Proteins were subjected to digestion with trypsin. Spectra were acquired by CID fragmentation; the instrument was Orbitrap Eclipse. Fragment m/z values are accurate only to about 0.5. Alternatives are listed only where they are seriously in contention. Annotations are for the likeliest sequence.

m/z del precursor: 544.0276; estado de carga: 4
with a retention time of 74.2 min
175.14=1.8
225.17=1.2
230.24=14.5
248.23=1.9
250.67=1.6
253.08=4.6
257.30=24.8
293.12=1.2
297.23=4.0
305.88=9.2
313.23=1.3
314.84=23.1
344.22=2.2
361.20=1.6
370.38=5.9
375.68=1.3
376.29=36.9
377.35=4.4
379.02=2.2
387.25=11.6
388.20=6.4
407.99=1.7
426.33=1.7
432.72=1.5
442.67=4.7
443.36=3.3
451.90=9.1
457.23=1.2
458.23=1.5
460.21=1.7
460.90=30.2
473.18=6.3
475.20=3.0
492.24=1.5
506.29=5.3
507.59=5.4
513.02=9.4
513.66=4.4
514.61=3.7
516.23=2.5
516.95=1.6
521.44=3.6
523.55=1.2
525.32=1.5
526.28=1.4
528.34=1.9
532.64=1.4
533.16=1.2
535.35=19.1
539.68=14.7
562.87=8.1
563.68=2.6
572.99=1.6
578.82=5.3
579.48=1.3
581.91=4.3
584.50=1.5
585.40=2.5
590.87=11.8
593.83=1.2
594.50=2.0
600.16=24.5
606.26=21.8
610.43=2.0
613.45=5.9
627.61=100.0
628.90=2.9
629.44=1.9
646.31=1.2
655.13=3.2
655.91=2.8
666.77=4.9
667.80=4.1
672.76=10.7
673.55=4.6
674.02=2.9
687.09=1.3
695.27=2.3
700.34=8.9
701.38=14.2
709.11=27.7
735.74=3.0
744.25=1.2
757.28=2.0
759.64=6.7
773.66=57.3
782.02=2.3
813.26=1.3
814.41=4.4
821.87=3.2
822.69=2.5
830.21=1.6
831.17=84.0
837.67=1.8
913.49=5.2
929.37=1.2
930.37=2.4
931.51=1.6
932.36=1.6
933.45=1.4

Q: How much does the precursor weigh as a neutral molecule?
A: Mass (neutral) 2172.081 Da, computed as (m/z − 1.00728) × 4.

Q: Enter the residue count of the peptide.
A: Residue count: 13.

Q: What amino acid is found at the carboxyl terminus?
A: Lysine, i.e. K.

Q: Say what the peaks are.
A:
376.29,y1+
257.30,y2++
314.84,y3++
757.28,y4+
460.90,y5++
581.91,y7++
344.22,b1+
506.29,b6++
562.87,b7++
627.61,b8++
709.11,b9++
773.66,b10++
831.17,b11++
600.16,b12+++
700.34,b9-NH3++ or b9-H2O++
377.35,y1+ iso1

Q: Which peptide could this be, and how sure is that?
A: [TMT6plex]-NRGFC[Carbamidomethyl]FLEYEDHK[TMT6plex], 99%

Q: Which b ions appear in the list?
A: b1, b6, b7, b8, b9, b10, b11 and b12.

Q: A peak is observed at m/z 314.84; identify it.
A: That peak, m/z 314.84, is y3++: the last 3 residues (DHK), charge 2+.